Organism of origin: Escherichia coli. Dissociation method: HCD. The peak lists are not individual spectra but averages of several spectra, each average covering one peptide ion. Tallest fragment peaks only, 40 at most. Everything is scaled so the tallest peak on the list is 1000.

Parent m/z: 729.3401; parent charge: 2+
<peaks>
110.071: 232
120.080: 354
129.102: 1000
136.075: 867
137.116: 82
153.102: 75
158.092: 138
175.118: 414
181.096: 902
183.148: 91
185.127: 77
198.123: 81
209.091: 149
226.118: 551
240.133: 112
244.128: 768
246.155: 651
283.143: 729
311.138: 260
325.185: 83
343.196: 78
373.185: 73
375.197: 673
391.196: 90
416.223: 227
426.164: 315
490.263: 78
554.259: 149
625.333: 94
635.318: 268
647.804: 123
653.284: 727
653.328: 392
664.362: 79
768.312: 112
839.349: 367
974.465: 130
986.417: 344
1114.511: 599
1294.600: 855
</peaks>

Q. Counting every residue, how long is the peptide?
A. 12 residues.

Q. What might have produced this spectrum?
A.
1) VPM[Oxidation]KFADYDEAR [0.99]

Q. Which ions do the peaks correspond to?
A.
- 120.080: immonium F
- 136.075: immonium Y
- 158.092: y1-NH3
- 175.118: y1
- 246.155: y2
- 373.185: int PM[Oxidation]K
- 375.197: y3
- 653.284: y5
- 768.312: y6
- 839.349: y7
- 986.417: y8
- 1114.511: y9
- 1294.600: y11-CH4SO

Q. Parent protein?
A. 2,3,4,5-tetrahydropyridine-2,6-dicarboxylate N-succinyltransferase (dapD, P0A9D8), residues 86 to 97.

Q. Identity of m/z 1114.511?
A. The peak at m/z 1114.511 is assigned to y9, which represents the last 9 residues (KFADYDEAR), charge 1+.

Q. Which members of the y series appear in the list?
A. y1, y2, y3, y5, y6, y7, y8 and y9.